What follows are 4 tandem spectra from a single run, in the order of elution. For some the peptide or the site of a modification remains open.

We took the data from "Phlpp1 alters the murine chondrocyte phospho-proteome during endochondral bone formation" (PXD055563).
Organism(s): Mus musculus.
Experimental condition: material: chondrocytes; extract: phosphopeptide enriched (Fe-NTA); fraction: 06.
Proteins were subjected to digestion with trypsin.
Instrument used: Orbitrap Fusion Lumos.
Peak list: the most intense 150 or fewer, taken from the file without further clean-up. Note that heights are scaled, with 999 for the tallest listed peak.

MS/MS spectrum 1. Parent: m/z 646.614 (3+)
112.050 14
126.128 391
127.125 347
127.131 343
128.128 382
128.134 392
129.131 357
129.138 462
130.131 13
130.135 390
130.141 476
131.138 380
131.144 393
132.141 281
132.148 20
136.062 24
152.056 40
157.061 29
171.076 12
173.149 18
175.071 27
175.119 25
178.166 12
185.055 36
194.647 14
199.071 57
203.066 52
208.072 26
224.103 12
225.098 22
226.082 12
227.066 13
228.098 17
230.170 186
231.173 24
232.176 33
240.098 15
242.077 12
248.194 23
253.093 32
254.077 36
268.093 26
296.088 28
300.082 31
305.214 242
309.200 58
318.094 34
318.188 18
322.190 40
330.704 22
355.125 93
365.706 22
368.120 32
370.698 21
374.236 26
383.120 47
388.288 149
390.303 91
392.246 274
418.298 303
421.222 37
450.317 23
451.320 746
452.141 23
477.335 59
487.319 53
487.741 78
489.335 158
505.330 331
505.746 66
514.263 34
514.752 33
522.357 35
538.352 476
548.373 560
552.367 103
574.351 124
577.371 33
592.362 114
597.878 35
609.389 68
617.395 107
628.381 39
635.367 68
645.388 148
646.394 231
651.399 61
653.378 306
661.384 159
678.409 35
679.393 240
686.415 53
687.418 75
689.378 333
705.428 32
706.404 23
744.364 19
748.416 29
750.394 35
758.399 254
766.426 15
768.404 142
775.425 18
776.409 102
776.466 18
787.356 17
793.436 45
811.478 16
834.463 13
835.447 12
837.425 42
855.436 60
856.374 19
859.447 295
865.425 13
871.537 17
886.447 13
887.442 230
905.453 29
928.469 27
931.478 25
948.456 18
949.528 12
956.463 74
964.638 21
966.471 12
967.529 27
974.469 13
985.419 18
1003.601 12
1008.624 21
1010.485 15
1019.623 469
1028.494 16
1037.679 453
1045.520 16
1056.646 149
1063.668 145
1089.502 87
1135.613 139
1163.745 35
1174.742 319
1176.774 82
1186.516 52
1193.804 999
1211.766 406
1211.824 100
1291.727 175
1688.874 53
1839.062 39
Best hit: [+304.2071]-SLSDS[+79.9663]ES[+79.9663]DDSK[+304.2071], 90%; alternatively [+304.2071]-SLS[+79.9663]DSES[+79.9663]DDSK[+304.2071], 10%
Observed mass: 1936.820 Da
What each peak is (best match): 126.128 reporter ion, 127.125 reporter ion, 127.131 reporter ion, 128.128 reporter ion, 128.134 reporter ion, 129.131 reporter ion, 129.138 reporter ion, 130.131 reporter ion, 130.135 reporter ion, 130.141 reporter ion, 131.138 reporter ion, 131.144 reporter ion, 132.141 reporter ion, 132.148 reporter ion, 300.082 int. DDS-H2O, 305.214 whole tag, 318.094 int. DDS, 318.188 y3-H2O++, 392.246 b1+, 451.320 y1+, 477.335 a2+, 487.319 b2-H2O+, 505.330 b2+, 538.352 y2+, 574.351 b3-H2O+, 592.362 b3+, 635.367 y3-H2O+, 653.378 y3+, 689.378 b4-H2O+, 750.394 y4-H2O+, 768.404 y4+, 776.409 b5-H3PO4+, 837.425 y5-H3PO4+, 856.374 b5-H2O+, 905.453 b6-H3PO4+, 966.471 y6-H3PO4+, 985.419 b6-H2O+

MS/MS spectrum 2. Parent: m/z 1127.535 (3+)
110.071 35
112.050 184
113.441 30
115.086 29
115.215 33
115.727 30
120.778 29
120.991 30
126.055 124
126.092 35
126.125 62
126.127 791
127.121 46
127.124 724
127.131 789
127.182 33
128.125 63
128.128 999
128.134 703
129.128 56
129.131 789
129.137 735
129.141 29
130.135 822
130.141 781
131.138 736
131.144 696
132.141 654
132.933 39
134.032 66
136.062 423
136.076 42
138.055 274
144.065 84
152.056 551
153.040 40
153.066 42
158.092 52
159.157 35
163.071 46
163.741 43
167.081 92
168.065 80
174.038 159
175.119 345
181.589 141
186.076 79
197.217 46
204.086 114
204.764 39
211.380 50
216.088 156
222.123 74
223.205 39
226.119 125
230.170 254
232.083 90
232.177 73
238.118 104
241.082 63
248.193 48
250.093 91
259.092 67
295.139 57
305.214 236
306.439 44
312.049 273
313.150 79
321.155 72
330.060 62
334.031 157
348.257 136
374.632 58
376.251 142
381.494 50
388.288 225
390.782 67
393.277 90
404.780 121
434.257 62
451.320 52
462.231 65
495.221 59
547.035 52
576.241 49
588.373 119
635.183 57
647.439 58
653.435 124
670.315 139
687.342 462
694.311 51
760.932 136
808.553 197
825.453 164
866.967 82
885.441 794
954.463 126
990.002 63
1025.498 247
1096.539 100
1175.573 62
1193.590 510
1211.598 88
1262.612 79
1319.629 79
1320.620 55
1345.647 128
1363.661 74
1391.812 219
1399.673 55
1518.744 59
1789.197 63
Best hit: [+304.2071]-AK[+304.2071]PAAQSEEET[+79.9663]ATSPAAS[+79.9663]PTPQSAER, 50%; alternatively [+304.2071]-AK[+304.2071]PAAQSEEETATS[+79.9663]PAAS[+79.9663]PTPQSAER, 40%
Observed mass: 3379.583 Da
What each peak is (best match): 126.125 reporter ion, 126.127 reporter ion, 127.121 reporter ion, 127.124 reporter ion, 127.131 reporter ion, 128.125 reporter ion, 128.128 reporter ion, 128.134 reporter ion, 129.128 reporter ion, 129.131 reporter ion, 129.137 reporter ion, 129.141 reporter ion, 130.135 reporter ion, 130.141 reporter ion, 131.138 reporter ion, 131.144 reporter ion, 132.141 reporter ion, 158.092 y1-NH3+, 175.119 y1+, 295.139 int. PQS-H2O, 305.214 whole tag, 313.150 int. PQS, 348.257 a1+, 376.251 b1+, 404.780 b2++, 462.231 y4+, 588.373 b6++, 670.315 y6-NH3+, 687.342 y6+, 760.932 b9++, 808.553 b2+, 825.453 b10++, 866.967 b11-H3PO4++, 885.441 y8+, 954.463 y9-H3PO4+, 1025.498 y10-H3PO4+, 1096.539 y11-H3PO4+, 1193.590 y12-H3PO4+, 1391.812 b8+

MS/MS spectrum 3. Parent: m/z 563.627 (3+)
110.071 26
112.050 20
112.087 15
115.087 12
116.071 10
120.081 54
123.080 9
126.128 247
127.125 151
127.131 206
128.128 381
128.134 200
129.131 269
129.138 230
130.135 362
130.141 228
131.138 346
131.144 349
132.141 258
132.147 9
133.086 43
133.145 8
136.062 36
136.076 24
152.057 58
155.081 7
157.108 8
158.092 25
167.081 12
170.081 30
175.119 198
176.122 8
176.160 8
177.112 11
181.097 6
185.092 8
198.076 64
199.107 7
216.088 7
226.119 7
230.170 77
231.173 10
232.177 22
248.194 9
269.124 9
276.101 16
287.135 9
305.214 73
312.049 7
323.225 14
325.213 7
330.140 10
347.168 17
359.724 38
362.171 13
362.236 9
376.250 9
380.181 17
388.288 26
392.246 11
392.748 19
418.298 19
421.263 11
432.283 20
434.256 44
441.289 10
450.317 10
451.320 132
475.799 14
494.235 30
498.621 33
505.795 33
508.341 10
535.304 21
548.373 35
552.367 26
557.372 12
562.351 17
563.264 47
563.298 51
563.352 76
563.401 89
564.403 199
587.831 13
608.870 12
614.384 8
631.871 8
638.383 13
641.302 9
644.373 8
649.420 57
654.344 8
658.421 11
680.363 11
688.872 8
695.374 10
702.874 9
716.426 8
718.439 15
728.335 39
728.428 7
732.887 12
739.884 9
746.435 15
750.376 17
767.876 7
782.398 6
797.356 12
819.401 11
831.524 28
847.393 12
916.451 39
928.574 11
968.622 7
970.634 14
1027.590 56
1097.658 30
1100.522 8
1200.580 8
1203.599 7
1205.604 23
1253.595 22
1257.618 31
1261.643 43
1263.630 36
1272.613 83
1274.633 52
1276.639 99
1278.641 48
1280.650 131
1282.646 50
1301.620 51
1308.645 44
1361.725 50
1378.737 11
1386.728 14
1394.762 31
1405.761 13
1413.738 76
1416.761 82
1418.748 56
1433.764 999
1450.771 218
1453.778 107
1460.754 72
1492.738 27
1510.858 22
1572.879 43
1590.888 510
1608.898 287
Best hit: [+304.2071]-GK[+304.2071]S[+79.9663]SFFGDR, 90%
Observed mass: 1687.859 Da
What each peak is: 112.087 immonium R-NH3, 120.081 immonium F, 126.128 reporter ion, 127.125 reporter ion, 127.131 reporter ion, 128.128 reporter ion, 128.134 reporter ion, 129.131 reporter ion, 129.138 reporter ion, 130.135 reporter ion, 130.141 reporter ion, 131.138 reporter ion, 131.144 reporter ion, 132.141 reporter ion, 132.147 reporter ion, 133.145 reporter ion, 157.108 y1-H2O+, 158.092 y1-NH3+, 175.119 y1+, 176.122 y1+ isotope, 305.214 whole tag, 330.140 y3-NH3+, 347.168 y3+, 362.236 b1+, 432.283 b3-H3PO4++, 475.799 b4-H3PO4++, 494.235 y4+, 641.302 y5+, 728.335 y6+, 797.356 y7-H3PO4+, 1097.658 b5-H3PO4+, 1416.761 b8-H3PO4+

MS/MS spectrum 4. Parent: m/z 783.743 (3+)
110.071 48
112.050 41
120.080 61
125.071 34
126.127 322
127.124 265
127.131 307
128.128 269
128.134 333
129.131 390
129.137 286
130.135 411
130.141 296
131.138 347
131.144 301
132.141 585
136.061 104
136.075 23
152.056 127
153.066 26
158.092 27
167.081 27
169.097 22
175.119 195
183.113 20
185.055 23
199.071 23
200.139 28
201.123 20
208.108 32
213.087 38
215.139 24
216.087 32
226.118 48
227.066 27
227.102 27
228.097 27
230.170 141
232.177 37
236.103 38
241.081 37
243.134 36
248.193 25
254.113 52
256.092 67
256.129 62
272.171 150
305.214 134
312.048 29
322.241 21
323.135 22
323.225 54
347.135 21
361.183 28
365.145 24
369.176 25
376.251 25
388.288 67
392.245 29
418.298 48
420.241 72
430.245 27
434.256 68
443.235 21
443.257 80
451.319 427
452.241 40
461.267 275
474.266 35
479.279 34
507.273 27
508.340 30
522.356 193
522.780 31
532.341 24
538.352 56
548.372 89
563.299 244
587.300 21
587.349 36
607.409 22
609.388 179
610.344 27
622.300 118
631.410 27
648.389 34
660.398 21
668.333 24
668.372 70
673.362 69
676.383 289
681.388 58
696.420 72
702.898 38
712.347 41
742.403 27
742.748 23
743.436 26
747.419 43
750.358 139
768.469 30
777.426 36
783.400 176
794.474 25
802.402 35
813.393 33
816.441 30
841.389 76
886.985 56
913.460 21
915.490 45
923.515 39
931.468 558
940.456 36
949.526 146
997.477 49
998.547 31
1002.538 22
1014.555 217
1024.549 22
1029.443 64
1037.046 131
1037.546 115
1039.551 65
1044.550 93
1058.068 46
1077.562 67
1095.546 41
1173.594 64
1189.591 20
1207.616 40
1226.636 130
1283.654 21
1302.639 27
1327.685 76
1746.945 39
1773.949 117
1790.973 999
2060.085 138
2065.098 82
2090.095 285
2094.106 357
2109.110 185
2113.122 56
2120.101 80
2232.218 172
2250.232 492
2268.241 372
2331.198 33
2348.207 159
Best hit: [+304.2071]-SS[+79.9663]PPLRTPDVLESSGPAVR, 95%
Observed mass: 2348.207 Da
What each peak is: 126.127 reporter ion, 127.124 reporter ion, 127.131 reporter ion, 128.128 reporter ion, 128.134 reporter ion, 129.131 reporter ion, 129.137 reporter ion, 130.135 reporter ion, 130.141 reporter ion, 131.138 reporter ion, 131.144 reporter ion, 132.141 reporter ion, 158.092 y1-NH3+, 175.119 y1+, 226.118 int. GPA, 305.214 whole tag, 392.245 b1+, 461.267 b2-H3PO4+, 668.333 b9++, 673.362 y7+, 742.403 y14++, 802.402 y8+, 886.985 y17-H2O++, 915.490 y9+, 1014.555 y10+, 1226.636 y12+, 1327.685 y13+, 1773.949 y17-NH3+, 1790.973 y17+